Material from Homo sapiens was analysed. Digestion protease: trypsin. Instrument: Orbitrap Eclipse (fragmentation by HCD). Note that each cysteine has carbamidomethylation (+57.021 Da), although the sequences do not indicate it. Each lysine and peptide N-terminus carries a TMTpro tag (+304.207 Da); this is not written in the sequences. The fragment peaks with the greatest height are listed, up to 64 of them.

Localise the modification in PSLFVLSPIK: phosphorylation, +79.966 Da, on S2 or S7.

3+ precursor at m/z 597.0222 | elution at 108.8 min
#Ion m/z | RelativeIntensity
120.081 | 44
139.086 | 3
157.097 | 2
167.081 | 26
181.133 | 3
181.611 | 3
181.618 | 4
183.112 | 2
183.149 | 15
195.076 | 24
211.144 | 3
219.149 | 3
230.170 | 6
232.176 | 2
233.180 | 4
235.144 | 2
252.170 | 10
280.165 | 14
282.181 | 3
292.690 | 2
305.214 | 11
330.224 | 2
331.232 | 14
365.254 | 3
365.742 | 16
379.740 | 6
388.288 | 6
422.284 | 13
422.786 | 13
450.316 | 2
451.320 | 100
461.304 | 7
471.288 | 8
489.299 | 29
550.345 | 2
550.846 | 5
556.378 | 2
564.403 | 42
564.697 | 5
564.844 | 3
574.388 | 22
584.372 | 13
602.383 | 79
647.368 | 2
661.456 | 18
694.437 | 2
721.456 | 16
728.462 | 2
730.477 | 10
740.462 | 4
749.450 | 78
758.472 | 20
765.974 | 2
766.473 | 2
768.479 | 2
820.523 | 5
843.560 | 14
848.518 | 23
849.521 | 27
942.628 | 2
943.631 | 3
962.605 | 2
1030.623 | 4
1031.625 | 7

With the modification at S7, the peptide reads PSLFVLS(ph)PIK. Ion(s) b2 at 489.299, b4 at 749.450 and b5 at 848.518: match for S7, no match for S2.

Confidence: secure
Peaks accounted for: y1 at 451.320, y2 at 564.403, y3 at 661.456, y3++ at 331.232, b2 at 489.299, b3 at 602.383, b4 at 749.450, b5 at 848.518, y4-H3PO4 at 730.477, y4-H3PO4++ at 365.742, y5-H3PO4 at 843.560, y5-H3PO4++ at 422.284, y6-H3PO4 at 942.628, b2-H2O at 471.288, b3-H2O at 584.372, b7-H3PO4 at 1030.623, a2 at 461.304, a3 at 574.388, a4 at 721.456, a5 at 820.523, internal PI-CO at 183.149, internal PI at 211.144, Imm-F at 120.081, whole tag at 305.214, y5-H3PO4++ isotope at 422.786